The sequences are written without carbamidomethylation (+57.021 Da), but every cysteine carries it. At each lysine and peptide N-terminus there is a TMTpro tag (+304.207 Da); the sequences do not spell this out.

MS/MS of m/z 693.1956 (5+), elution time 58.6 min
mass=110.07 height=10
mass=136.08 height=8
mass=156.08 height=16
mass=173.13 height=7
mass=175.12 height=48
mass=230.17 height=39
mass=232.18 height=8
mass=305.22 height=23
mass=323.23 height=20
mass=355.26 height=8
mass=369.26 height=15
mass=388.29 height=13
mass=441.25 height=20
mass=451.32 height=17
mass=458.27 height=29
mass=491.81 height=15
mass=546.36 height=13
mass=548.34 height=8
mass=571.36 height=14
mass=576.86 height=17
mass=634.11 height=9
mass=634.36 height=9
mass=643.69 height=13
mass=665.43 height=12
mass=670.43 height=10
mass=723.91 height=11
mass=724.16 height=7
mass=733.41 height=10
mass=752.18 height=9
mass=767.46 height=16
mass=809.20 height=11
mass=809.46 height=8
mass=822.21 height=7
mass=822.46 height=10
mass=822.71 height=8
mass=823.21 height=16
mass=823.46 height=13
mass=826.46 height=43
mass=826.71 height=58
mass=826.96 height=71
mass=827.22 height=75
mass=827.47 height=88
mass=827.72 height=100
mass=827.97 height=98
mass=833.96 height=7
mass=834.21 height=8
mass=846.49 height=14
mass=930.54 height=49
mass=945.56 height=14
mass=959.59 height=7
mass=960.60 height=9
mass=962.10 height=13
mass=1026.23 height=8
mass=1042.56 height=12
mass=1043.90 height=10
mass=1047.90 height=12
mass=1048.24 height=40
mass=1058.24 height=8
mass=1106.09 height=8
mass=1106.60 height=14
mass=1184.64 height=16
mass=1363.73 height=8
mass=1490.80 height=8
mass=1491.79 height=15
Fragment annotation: 136.08 (immonium Y), 175.12 (y1), 305.22 (cleaved tag), 369.26 (b1(2+)), 441.25 (y4-NH3), 458.27 (y4), 491.81 (b3(2+)), 548.34 (b4(2+)), 571.36 (y5), 576.86 (b5(2+)), 643.69 (b12(3+)), 670.43 (y6), 767.46 (y11(2+)), 827.47 (y20(3+)), 930.54 (y8), 1106.09 (y17(2+)), 1106.60 (y17(2+) M+1)
Leading candidate: KMNLGVGAYRDDNGKPYVLPSVR
Confidence: 0.99
Close rivals: none
Modifications: only the fixed ones
Elemental formula: C136[13C]21H256N36[15N]6O42S
Calculated monoisotopic mass: 3460.9435 Da
Intensity explained: 29%
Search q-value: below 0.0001
Protein match: Aspartate aminotransferase, mitochondrial (Got2, P05202)
Protein positions: 59-81
Order not shown by the fragments: M2-N3, G7-D12, N13-K15, P16-Y17, P20-V22

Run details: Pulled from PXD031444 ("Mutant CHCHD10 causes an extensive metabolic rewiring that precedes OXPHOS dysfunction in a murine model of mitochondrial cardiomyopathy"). The sample comes from Mus musculus. Experimental condition: material: heart. Digestion of the proteins employed trypsin. Which instrument and fragmentation? Orbitrap Fusion Lumos and HCD.